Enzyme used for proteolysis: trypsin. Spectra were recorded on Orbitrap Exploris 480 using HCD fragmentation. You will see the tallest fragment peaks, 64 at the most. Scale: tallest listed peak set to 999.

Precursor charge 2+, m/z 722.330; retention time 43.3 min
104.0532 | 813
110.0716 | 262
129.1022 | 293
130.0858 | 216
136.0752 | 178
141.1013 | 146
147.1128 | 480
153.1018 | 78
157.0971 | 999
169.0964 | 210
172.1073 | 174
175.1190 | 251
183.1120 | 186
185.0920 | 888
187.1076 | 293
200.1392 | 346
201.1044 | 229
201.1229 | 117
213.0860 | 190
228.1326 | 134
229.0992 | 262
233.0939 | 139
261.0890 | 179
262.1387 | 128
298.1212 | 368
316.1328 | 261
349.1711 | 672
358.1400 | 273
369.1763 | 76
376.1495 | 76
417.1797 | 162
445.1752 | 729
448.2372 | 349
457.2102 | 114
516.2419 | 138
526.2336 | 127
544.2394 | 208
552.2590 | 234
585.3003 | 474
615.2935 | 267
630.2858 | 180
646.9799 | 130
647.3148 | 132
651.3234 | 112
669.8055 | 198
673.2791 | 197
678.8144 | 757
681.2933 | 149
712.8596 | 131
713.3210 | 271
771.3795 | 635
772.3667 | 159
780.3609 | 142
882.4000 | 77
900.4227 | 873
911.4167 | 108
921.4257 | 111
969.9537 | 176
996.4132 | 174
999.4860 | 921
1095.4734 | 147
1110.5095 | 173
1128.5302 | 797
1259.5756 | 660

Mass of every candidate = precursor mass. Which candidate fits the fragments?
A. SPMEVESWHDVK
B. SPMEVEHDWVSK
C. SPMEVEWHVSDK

The answer is SPMEVEWHVSDK, option C. For the b and y ions, the match counts are 13 for A, 13 for B and 19 for C.

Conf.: very high, 99%
Peak labels:
- 104.0532: immonium M
- 110.0716: immonium H
- 129.1022: y1-H2O
- 130.0858: y1-NH3
- 147.1128: y1
- 157.0971: a2
- 169.0964: internal-VS-H2O
- 185.0920: b2
- 187.1076: internal-VS
- 201.1044: internal-PM-CO
- 229.0992: internal-PM
- 233.0939: internal-ME-CO
- 261.0890: internal-ME
- 262.1387: y2
- 298.1212: b3-H2O
- 316.1328: b3
- 349.1711: y3
- 358.1400: internal-PME
- 417.1797: a4
- 445.1752: b4
- 448.2372: y4
- 457.2102: internal-PMEV
- 526.2336: b5-H2O
- 544.2394: b5
- 552.2590: internal-VEWH
- 585.3003: y5
- 630.2858: y10++
- 669.8055: y11-H2O++
- 673.2791: b6
- 678.8144: y11++
- 713.3210: precursor-H2O++
- 771.3795: y6
- 882.4000: y7-H2O
- 900.4227: y7
- 996.4132: b8
- 999.4860: y8
- 1095.4734: b9
- 1110.5095: y9-H2O
- 1128.5302: y9
- 1259.5756: y10